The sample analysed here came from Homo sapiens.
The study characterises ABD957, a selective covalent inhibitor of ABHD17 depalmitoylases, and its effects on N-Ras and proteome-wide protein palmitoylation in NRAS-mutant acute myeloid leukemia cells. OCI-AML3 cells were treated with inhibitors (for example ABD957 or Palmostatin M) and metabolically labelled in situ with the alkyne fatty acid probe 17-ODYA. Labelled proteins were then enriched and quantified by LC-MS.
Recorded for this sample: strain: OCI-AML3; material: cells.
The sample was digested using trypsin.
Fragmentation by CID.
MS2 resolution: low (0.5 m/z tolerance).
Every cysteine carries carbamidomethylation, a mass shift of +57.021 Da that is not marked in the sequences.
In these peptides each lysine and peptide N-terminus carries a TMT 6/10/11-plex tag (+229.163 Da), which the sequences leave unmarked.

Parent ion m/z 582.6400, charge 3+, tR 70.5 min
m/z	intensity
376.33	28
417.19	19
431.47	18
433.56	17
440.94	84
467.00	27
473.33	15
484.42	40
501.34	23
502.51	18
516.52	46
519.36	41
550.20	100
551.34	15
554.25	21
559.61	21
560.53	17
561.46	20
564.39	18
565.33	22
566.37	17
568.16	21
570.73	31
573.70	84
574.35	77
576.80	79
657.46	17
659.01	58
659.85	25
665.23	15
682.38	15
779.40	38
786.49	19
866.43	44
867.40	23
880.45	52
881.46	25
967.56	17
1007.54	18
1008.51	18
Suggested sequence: TSTPYSPTQHLER
Posterior probability: 99%
Monoisotopic mass: 1744.8947 Da
Backbone bonds with an ion: 7 of 12
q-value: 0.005
Specificity: one end was not made by the enzyme
Annotation: [(417.19, "y3"), (440.94, "y7^2"), (473.33, "b7-H2O^2"), (484.42, "y8^2"), (501.34, "b3-H2O"), (519.36, "b3"), (554.25, "y4"), (576.80, "precursor-H2O^3"), (682.38, "y5"), (779.40, "b5"), (786.49, "b12^2"), (866.43, "b6"), (867.40, "b6 M+1"), (880.45, "y7"), (881.46, "y7 M+1"), (967.56, "y8")]